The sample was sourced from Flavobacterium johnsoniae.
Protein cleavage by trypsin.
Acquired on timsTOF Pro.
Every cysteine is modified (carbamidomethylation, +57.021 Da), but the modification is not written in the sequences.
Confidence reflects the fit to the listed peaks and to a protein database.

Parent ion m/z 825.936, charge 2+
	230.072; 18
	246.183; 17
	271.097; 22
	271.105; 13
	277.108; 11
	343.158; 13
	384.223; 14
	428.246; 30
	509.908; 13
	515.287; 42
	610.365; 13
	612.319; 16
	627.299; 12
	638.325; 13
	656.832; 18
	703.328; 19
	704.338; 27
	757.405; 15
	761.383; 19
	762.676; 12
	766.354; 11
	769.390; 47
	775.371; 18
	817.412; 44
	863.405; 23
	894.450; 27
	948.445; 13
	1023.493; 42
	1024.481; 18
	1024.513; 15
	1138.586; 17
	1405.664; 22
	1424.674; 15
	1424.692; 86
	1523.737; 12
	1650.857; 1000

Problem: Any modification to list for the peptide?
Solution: No, none.

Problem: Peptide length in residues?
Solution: Residue count: 14.

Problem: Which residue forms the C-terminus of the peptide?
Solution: Lysine (K)

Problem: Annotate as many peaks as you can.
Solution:
| m/z | ion |
|---|---|
| 1650.857 | prec |
| 1424.692 | y12 |
| 769.390 | y13^2 |
| 817.412 | prec-17^2 |
| 515.287 | b5 |
| 1023.493 | y8 |
| 428.246 | b4 |
| 704.338 | y12-17^2 |
| 894.450 | y7 |
| 1405.664 | b12 |
| 246.183 | y2 |
| 612.319 | y10^2 |
| 757.405 | b7 |
| 610.365 | b6-18 |
| 766.354 | y6 |

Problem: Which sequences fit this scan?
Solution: LLNSSIEKEFEDVK
ID confidence: 0.99